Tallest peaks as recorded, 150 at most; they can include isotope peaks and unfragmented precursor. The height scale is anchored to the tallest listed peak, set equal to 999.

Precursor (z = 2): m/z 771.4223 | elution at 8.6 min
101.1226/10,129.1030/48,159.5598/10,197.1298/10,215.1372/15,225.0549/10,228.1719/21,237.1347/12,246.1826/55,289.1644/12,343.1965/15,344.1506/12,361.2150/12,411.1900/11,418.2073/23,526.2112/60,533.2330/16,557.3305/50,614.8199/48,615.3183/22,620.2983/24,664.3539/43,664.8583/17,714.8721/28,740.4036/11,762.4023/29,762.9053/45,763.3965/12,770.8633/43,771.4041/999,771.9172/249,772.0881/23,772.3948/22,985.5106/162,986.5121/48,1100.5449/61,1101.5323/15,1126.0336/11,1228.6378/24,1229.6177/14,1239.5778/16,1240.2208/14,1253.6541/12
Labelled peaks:
197.1298	b(2)-H2O
215.1372	b(2)
228.1719	internal VK
289.1644	y(2)
343.1965	internal VKD
418.2073	y(3)
533.2330	y(4)
557.3305	b(5)
614.8199	y(10)++
615.3183	y(10)++ isotope
664.3539	y(11)++
664.8583	y(11)++ isotope
714.8721	y(12)++
762.4023	precursor-H2O++
762.9053	precursor-NH3++
985.5106	y(8)
986.5121	y(8) isotope
1100.5449	y(9)
1228.6378	y(10)
1253.6541	b(11)
Proposed sequence: LTVKDPNKIDENR
Probability: 0.99
PTMs: none | Precursor error: +5.9 ppm | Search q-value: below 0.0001 | From protein: PTS system N-acetylglucosamine-specific EIICB component (DEACI_2004, A0A8S0WPX7) | Precursor neutral mass: 1540.830 Da

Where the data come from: Sampled organism(s): Acididesulfobacillus acetoxydans. Sample details: strain: DSM 29876; material: cells; medium: anoxic basal medium with glycerol and yeast extract; time: mid-exponential phase; treatment: nitrate as electron acceptor (20 mM nitrate). Digest: trypsin. The instrument in this experiment was Orbitrap Exploris 480; ions were fragmented by HCD.